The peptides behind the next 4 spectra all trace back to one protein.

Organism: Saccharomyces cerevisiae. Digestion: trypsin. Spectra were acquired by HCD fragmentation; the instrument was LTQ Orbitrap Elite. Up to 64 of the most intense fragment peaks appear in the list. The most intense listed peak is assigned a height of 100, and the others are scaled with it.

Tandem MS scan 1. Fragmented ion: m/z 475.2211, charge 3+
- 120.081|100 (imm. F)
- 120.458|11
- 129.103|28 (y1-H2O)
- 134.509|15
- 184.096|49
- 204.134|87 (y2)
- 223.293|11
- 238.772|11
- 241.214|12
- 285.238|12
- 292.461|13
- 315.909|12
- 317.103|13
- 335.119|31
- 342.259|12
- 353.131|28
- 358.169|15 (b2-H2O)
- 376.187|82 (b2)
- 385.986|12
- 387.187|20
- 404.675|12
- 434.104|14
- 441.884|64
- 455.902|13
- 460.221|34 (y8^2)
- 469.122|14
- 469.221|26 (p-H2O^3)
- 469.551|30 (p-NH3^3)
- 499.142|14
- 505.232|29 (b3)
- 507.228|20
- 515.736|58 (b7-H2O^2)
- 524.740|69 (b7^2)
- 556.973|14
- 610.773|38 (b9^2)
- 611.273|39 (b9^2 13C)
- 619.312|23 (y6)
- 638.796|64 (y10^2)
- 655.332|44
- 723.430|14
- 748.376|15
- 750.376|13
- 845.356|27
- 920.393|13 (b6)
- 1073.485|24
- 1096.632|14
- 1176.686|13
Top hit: FK(succ)EWNDKGDGK, 0.99

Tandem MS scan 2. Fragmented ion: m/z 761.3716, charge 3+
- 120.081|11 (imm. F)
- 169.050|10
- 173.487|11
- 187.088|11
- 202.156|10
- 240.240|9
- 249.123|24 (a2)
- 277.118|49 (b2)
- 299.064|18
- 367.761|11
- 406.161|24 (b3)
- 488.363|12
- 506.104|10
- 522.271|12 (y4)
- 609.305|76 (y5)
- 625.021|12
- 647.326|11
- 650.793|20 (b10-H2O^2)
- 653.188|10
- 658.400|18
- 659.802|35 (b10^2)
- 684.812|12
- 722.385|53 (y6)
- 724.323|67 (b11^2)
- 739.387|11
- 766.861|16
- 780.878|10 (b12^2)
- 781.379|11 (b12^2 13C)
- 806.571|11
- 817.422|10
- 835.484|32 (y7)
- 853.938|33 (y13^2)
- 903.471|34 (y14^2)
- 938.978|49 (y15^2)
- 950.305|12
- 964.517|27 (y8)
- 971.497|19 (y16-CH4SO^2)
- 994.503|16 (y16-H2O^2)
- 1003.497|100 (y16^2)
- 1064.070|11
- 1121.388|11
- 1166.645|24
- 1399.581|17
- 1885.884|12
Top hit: FEEAVDRNEK(succ)ELLSTVM(ox)R, 0.99

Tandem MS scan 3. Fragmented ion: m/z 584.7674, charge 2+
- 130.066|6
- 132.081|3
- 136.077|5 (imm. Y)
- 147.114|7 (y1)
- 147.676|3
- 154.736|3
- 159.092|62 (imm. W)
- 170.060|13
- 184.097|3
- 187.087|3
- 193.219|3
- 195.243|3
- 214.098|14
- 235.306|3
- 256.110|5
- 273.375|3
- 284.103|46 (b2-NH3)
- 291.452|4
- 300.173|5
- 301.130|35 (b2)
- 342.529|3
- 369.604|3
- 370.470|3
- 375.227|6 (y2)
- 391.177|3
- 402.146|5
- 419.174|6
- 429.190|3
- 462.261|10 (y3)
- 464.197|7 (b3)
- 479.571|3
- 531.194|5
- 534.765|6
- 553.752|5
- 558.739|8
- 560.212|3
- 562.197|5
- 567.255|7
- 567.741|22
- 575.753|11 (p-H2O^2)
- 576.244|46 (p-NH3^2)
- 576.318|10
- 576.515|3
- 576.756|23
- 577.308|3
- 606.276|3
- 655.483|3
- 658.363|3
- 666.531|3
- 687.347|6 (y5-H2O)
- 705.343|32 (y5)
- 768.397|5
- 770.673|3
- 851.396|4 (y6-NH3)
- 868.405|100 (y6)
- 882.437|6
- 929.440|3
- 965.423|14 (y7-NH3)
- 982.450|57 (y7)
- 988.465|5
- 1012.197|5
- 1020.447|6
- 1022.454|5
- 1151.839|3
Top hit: WNYENSK(succ)K, 0.90 or WNYENSKK(succ), 0.10
Positional isomers that this scan does not fully resolve.

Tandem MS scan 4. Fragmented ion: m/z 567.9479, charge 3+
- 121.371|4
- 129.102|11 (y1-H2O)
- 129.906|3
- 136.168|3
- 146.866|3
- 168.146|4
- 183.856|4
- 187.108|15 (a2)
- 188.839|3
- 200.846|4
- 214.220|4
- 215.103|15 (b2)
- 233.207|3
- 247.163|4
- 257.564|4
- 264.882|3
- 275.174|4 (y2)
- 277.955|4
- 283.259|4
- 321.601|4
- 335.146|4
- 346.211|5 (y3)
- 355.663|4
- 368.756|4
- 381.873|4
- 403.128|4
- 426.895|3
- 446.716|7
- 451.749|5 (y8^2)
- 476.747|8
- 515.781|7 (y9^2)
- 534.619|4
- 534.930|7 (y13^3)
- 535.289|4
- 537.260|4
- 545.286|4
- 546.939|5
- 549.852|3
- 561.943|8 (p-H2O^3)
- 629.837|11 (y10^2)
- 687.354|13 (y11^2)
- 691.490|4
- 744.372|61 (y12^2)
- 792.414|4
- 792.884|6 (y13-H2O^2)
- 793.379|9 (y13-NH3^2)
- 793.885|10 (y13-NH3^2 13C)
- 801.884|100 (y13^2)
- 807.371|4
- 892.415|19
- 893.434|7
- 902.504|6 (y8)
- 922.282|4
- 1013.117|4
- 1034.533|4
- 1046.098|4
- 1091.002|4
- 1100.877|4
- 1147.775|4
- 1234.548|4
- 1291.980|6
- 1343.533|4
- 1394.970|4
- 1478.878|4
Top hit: VDNDK(succ)QALKDEAQK, 0.99

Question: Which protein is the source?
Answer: Mitochondrial outer membrane protein OM45 (OM45, P16547).

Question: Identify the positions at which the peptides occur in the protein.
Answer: FEEAVDRNEKELLSTVMR (143-160), WNYENSKK (305-312), VDNDKQALKDEAQK (347-360), FKEWNDKGDGK (376-386).

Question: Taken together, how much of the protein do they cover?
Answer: 13% of the sequence (51 out of 393 residues).